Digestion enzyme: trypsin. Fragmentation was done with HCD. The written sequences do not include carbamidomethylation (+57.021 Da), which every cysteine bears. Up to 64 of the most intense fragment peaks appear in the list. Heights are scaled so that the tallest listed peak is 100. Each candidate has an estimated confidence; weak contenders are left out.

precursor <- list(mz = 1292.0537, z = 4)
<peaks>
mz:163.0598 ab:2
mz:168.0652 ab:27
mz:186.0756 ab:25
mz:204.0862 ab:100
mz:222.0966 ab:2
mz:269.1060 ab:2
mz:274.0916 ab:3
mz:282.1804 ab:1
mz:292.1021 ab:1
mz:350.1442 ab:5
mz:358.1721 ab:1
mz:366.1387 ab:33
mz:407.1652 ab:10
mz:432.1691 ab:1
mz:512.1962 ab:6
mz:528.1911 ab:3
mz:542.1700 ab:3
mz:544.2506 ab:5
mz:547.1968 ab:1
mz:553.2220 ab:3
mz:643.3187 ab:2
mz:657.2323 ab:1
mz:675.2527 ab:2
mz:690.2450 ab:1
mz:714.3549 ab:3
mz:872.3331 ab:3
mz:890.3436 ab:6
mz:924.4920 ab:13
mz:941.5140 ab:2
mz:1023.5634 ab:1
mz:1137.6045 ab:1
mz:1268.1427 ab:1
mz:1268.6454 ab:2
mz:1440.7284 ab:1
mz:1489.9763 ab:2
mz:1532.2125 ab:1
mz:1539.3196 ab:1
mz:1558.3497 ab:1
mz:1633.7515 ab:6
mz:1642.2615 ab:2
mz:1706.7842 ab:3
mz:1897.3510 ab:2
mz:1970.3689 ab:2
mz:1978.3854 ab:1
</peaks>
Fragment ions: none
Leading candidate: not identified
Neutral mass: 5164.186 Da